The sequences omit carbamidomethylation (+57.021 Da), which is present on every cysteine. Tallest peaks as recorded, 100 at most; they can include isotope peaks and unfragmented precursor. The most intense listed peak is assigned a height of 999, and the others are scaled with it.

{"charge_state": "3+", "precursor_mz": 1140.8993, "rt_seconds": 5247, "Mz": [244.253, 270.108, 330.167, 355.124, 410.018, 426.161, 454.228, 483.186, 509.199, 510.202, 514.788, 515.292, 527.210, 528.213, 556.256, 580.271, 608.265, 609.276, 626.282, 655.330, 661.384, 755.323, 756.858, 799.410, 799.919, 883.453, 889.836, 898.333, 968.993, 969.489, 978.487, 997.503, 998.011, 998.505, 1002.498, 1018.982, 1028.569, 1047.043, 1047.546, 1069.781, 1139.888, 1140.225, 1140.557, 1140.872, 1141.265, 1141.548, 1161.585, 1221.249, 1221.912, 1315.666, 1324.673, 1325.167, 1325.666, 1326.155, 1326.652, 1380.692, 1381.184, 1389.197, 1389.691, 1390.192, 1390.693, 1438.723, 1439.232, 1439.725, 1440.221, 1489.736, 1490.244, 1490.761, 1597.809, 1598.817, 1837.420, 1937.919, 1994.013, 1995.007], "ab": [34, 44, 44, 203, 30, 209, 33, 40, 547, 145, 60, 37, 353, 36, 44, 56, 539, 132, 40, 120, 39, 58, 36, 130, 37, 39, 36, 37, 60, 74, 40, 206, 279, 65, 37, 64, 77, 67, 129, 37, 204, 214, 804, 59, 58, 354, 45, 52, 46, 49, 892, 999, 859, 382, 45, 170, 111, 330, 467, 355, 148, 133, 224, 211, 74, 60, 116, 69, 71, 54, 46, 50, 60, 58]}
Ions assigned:
330.167 → TVE internal
355.124 → b3-NH3
426.161 → b4-NH3
514.788 → y10^2
515.292 → y10^2 isotope
527.210 → b5-NH3
528.213 → b5-NH3 isotope
626.282 → b6-NH3
655.330 → PETEVV internal
661.384 → y6
755.323 → b7-NH3
799.410 → y15^2
799.919 → y15^2 isotope
968.993 → y18^2
969.489 → y18^2 isotope
997.503 → y19^2
998.011 → y19^2 isotope
998.505 → y19^2 2nd isotope
1028.569 → y10
1047.043 → y20^2
1047.546 → y20^2 isotope
1140.557 → precursor^3
1315.666 → y25-H2O^2
1324.673 → y25^2
1325.167 → y25^2 isotope
1325.666 → y25^2 2nd isotope
1380.692 → y26-NH3^2
1381.184 → y26-NH3^2 isotope
1389.197 → y26^2
1389.691 → y26^2 isotope
1390.192 → y26^2 2nd isotope
1390.693 → y26^2 3rd isotope
1438.723 → y27^2
1439.232 → y27^2 isotope
1439.725 → y27^2 2nd isotope
1440.221 → y27^2 3rd isotope
1597.809 → y15
1598.817 → y15 isotope
1994.013 → y19
1995.007 → y19 isotope
Candidate peptides:
- QQDATVEPETEVVGPELPDDLEPQAAPTSTKK with an M+1 precursor - 0.85
- anything else - 0.15
Modifications: none
Elemental formula: C146H235N37O57
Bonds covered: 9 of 31
Source protein: DNA-directed RNA polymerase I subunit RPA34 (POLR1G, O15446)
Protein positions: 392-423
Species: Homo sapiens
Measured neutral mass: 3419.676 Da (M+1 peak)

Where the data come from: Sample: Homo sapiens. Conditions of this sample: strain: U2OS; treatment: untreated; time: 0 h; extract: His10-SUMO-2 conjugate purification (denaturing). Cleavage enzyme: trypsin. The method of fragmentation was HCD.